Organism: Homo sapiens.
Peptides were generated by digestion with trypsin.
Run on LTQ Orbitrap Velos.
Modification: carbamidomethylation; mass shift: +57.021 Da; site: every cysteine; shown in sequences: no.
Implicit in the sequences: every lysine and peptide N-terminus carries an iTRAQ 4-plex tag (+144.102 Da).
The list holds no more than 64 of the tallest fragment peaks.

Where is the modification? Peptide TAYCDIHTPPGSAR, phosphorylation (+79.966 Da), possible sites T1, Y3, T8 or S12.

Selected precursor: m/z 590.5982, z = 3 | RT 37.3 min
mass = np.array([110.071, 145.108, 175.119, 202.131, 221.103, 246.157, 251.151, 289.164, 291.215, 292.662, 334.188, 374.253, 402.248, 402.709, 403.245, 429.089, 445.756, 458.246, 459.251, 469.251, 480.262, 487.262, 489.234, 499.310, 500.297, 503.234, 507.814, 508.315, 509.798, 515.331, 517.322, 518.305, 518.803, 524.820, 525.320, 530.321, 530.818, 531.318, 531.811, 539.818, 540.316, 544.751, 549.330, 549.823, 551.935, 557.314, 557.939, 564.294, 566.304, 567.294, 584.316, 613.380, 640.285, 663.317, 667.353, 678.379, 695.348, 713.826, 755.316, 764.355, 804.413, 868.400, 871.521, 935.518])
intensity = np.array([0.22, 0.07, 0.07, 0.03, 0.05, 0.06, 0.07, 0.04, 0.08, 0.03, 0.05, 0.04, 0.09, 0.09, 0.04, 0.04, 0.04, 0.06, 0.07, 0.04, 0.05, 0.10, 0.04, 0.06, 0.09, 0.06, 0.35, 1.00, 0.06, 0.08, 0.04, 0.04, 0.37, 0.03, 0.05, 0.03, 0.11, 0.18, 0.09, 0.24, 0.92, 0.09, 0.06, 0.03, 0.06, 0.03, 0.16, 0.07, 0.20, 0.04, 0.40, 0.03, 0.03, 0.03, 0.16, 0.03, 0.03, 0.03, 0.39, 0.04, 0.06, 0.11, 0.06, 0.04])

Ion(s) y6^2 at 292.662, y5 at 487.262 and y6 at 584.316: match for T8, no match for S12. b7^2 at 503.234, b5 at 755.316 and b6 at 868.400: consistent with T8, not with Y3. Modification at T8 explains b7^2 at 503.234, b5 at 755.316 and b6 at 868.400; modification at T1 does not. TAYCDIHT[Phospho]PPGSAR, with T8 as the site.

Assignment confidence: 99%
Peaks accounted for: 110.071 (H immonium), 145.108 (whole tag), 175.119 (y1), 246.157 (b1), 292.662 (y6^2), 402.709 (y8-98^2), 459.251 (y9-98^2), 469.251 (y5-18), 480.262 (b3), 487.262 (y5), 503.234 (b7^2), 544.751 (b8-98^2), 557.939 (parent-98^3), 566.304 (y6-18), 567.294 (y6-17), 584.316 (y6), 640.285 (b4), 667.353 (y7-98), 713.826 (b12-98^2), 755.316 (b5), 804.413 (y8-98), 868.400 (b6)